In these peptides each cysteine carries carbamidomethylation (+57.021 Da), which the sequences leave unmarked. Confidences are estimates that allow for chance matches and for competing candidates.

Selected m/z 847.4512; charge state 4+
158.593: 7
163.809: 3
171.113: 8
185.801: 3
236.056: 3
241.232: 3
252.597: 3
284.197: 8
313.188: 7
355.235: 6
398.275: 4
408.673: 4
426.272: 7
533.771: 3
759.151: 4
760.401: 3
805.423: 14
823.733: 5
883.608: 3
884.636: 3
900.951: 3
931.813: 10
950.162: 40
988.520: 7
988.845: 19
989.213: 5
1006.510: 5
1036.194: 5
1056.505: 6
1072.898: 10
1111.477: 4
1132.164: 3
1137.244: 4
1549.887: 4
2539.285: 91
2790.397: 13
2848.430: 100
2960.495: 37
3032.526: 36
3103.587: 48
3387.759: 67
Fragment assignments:
2848.430	y26
3103.587	y29
1072.898	y30³⁺
284.197	b3
171.113	b2
426.272	b5
313.188	int(KPS)
355.235	b4
398.275	a5
Ranking: {"GIIAALGPDGKPSRIVVIYTTGSQATMDERNR": "60%", "something unlisted": "40%"}

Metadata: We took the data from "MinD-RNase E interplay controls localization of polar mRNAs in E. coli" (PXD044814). Material from Escherichia coli was analysed. Sample conditions: strain: chi1488 (minicell-producing); material: minicells (cell poles); extract: anti-GFP pull-down of MS2-GFP-bound RNA, on-bead tryptic digest. Protein cleavage by trypsin. Spectrometer: Q Exactive Plus. Multiply charged fragments may be listed at their singly charged m/z, since the data were charge-deconvoluted.